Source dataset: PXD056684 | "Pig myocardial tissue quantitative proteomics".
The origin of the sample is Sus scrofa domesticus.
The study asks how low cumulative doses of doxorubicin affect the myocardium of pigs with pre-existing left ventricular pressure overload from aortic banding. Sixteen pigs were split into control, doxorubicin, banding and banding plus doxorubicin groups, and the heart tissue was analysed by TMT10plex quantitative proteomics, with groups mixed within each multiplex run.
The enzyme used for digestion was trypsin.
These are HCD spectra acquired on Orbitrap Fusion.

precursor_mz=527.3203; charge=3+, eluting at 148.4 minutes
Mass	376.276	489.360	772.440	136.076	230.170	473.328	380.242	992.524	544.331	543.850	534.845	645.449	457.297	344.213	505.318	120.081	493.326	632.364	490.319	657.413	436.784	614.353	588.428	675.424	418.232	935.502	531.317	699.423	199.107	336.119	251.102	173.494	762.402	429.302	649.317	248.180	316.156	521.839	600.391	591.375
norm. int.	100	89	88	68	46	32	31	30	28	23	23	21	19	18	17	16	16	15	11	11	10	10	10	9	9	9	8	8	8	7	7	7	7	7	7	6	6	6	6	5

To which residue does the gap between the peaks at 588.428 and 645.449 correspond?
The observed gap, 57.021, agrees with the residue mass of glycine (G), 57.021.

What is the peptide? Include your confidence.
[+229.1629]-NLSLDYGVLK[+229.1629] (0.99)

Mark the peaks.
376.276 = y1; 489.360 = y2; 588.428 = y3; 645.449 = y4; 344.213 = b1; 457.297 = b2; 544.331 = b3; 657.413 = b4; 772.440 = b5; 935.502 = b6; 992.524 = b7; 429.302 = a2; 336.119 = int. DYG; 136.076 = imm. Y; 230.170 = cleaved tag

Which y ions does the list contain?
y1, y2, y3 and y4.

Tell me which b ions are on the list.
b1, b2, b3, b4, b5, b6 and b7.